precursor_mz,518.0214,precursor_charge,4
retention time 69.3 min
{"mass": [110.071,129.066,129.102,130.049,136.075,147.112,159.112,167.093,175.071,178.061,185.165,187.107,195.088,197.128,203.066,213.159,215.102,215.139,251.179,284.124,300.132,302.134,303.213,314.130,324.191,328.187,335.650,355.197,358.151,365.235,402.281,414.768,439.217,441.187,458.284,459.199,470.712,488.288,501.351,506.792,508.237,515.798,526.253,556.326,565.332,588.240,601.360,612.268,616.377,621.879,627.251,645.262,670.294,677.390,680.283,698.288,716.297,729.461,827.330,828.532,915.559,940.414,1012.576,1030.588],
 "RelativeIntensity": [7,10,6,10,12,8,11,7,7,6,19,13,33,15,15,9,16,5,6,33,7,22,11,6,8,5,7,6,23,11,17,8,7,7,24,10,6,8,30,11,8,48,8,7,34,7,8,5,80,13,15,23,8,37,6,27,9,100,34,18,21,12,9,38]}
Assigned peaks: -
Rank 1: unassigned
Neutral mass: 2068.056 Da

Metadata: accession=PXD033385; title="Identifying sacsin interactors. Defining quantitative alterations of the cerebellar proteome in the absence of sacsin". The study's record names Homo sapiens and Mus musculus. The sample: strain: C57BL/6; material: cerebellum; genotype: Sacs knockout; extract: whole tissue lysate (8 M urea); method: Orbitrap Exploris 480. The protein sample was treated with trypsin for digestion. Fragmentation by HCD.